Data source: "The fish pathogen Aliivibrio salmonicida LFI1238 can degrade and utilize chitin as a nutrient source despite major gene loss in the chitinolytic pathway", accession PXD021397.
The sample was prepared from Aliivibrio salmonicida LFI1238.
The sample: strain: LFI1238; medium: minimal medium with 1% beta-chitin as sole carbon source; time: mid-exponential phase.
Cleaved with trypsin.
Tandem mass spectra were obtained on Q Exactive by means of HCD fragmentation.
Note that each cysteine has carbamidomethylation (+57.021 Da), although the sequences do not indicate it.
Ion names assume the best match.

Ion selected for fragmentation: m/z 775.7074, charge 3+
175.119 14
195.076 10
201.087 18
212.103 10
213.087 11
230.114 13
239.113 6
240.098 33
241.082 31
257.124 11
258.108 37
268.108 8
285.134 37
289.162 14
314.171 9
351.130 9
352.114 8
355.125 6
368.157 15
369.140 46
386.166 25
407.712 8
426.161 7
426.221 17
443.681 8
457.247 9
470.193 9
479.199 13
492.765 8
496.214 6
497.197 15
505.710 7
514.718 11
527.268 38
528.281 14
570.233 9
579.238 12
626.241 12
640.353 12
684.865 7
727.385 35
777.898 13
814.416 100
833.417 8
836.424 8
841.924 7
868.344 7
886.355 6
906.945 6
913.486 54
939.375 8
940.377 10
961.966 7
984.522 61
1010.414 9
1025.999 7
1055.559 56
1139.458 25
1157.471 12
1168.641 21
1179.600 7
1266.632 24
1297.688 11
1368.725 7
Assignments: 175.119 = y1 | 289.162 = y2 | 426.221 = y3 | 527.268 = y4 | 640.353 = y5 | 727.385 = y6 | 814.416 = y7 | 407.712 = y7 2+ | 913.486 = y8 | 457.247 = y8 2+ | 984.522 = y9 | 492.765 = y9 2+ | 1055.559 = y10 | 528.281 = y10 2+ | 1168.641 = y11 | 1297.688 = y12 | 1368.725 = y13 | 684.865 = y13 2+ | 777.898 = y15 2+ | 841.924 = y16 2+ | 258.108 = b2 | 386.166 = b3 | 886.355 = b7 | 1157.471 = b10 | 833.417 = y16-NH3 2+ | 961.966 = y18-NH3 2+ | 1025.999 = y19-NH3 2+ | 240.098 = b2-H2O | 241.082 = b2-NH3 | 368.157 = b3-H2O | 369.140 = b3-NH3 | 496.214 = b4-H2O | 497.197 = b4-NH3 | 626.241 = b5-NH3 | 868.344 = b7-H2O | 939.375 = b8-H2O | 1010.414 = b9-H2O | 1139.458 = b10-H2O | 230.114 = a2 | 201.087 = AE internal | 239.113 = TH internal | 257.124 = QQ internal | 314.171 = AEL internal | 940.377 = b8-H2O 13C
Proposed sequence: QEQQEQDAAELAAVSSITHNR, 99%
Mods: none
Molecular formula: C94H153N31O38
Theoretical neutral mass: 2324.0993 Da
Share of listed intensity explained: 80%
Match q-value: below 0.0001
Organism: Aliivibrio salmonicida
Observed mass: 2324.100 Da